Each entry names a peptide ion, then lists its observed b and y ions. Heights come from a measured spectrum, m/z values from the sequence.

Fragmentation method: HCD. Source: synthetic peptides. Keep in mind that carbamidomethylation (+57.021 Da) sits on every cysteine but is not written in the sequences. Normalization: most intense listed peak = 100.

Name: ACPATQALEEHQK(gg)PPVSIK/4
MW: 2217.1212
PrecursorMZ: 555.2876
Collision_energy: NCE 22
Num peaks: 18
232.075 19 b(2)
400.165 2 b(4)
501.213 1 b(5)
506.947 4 y(12)^3+
574.333 1 y(9)^2+
606.995 1 y(15)^3+
629.271 3 b(6)
638.854 4 y(10)^2+
640.403 4 y(6)
663.025 100 y(17)^3+
700.308 4 b(7)
703.375 13 y(11)^2+
716.369 10 y(18)^3+
759.917 15 y(12)^2+
795.436 16 y(13)^2+
859.465 2 y(14)^2+
909.989 3 y(15)^2+
945.508 2 y(16)^2+

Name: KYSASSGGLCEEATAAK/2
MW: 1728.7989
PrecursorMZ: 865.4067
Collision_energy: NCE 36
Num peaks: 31
147.113 89 y(1)
218.150 100 y(2)
289.187 68 y(3)
292.166 50 b(2)
379.198 21 b(3)
390.235 89 y(4)
450.235 25 b(4)
461.272 64 y(5)
525.250 7 y(10)^2+
537.267 14 b(5)
570.753 11 b(11)^2+
590.314 43 y(6)
624.299 11 b(6)
719.357 29 y(7)
721.317 11 b(14)^2+
738.342 25 b(8)
851.426 64 b(9)
879.388 54 y(8)
992.472 11 y(9)
1011.456 32 b(10)
1049.493 25 y(10)
1106.515 39 y(11)
1140.499 32 b(11)
1193.547 43 y(12)
1269.542 18 b(12)
1280.579 54 y(13)
1340.579 7 b(13)
1351.616 25 y(14)
1438.648 54 y(15)
1583.701 7 b(16)
1601.711 18 y(16)

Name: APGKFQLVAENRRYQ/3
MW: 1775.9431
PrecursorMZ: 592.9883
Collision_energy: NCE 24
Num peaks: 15
147.076 8 y(1)
169.097 18 b(2)
226.119 5 b(3)
354.214 13 b(4)
368.696 18 y(5)^2+
501.282 3 b(5)
518.270 5 y(8)^2+
574.812 8 y(9)^2+
578.311 5 b(11)^2+
638.841 18 y(10)^2+
712.376 90 y(11)^2+
776.423 13 y(12)^2+
804.934 100 y(13)^2+
853.460 18 y(14)^2+
1041.573 3 b(10)

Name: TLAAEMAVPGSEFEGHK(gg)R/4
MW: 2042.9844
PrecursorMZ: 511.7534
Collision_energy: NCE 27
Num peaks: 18
175.119 2 y(1)
215.139 3 b(2)
306.172 1 y(4)^2+
417.257 2 y(2)
419.871 40 y(10)^3+
444.228 1 y(6)^2+
486.256 3 b(5)
508.749 1 y(7)^2+
552.265 13 y(8)^2+
580.776 10 y(9)^2+
611.337 4 y(4)
617.296 6 b(6)
629.302 100 y(10)^2+
678.836 3 y(11)^2+
688.333 10 b(7)
714.355 2 y(12)^2+
740.380 3 y(5)
887.448 2 y(6)

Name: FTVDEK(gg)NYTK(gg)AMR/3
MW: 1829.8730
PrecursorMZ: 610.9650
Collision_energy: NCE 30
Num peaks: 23
175.119 35 y(1)
249.123 73 b(2)
306.159 28 y(2)
310.171 4 y(4)^2+
360.695 11 y(5)^2+
377.197 63 y(3)
442.226 9 y(6)^2+
463.219 6 b(4)
556.256 3 b(8)^2+
619.334 68 y(4)
620.317 57 y(8)^2+
684.838 27 y(9)^2+
720.382 100 y(5)
742.352 88 y(10)^2+
763.368 17 b(11)^2+
791.886 92 y(11)^2+
834.399 10 b(6)
842.410 39 y(12)^2+
883.445 71 y(6)
948.442 4 b(7)
997.488 87 y(7)
1239.626 7 y(8)
1483.696 5 y(10)

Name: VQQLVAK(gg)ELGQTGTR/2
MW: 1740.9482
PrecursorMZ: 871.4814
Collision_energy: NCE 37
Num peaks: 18
175.119 9 y(1)
228.134 57 b(2)
276.167 2 y(2)
333.188 10 y(3)
356.193 56 b(3)
434.236 15 y(4)
469.277 17 b(4)
552.294 2 y(9)^2+
562.294 6 y(5)
568.345 2 b(5)
619.316 38 y(6)
732.400 35 y(7)
861.442 45 y(8)
1103.580 40 y(9)
1174.617 100 y(10)
1273.686 62 y(11)
1386.770 28 y(12)
1514.828 16 y(13)